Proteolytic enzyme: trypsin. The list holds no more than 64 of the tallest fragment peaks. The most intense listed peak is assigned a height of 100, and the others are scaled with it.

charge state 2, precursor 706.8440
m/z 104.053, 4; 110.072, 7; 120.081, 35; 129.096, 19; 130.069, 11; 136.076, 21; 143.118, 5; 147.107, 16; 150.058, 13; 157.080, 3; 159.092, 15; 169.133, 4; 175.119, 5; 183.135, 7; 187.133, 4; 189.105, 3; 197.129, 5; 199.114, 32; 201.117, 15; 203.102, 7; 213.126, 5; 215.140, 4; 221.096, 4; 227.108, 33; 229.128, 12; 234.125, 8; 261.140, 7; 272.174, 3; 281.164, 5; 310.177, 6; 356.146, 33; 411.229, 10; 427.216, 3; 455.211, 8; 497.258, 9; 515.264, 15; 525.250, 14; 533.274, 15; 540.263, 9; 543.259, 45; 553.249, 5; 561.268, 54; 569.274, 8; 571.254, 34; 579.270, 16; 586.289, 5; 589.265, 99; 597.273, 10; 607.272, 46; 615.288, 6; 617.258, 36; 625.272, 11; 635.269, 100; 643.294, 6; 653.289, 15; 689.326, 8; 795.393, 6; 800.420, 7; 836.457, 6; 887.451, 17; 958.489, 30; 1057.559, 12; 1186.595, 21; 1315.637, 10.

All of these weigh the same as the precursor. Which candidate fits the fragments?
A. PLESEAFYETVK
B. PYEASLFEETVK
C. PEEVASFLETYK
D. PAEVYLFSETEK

Choice C (PEEVASFLETYK).

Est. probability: 90%
Peak labels:
m/z 310.177: y2
m/z 411.229: y3
m/z 540.263: y4
m/z 800.420: y6
m/z 887.451: y7
m/z 958.489: y8
m/z 1057.559: y9
m/z 1186.595: y10
m/z 1315.637: y11
m/z 356.146: b3
m/z 455.211: b4
m/z 427.216: a4
m/z 120.081: immonium F
m/z 136.076: immonium Y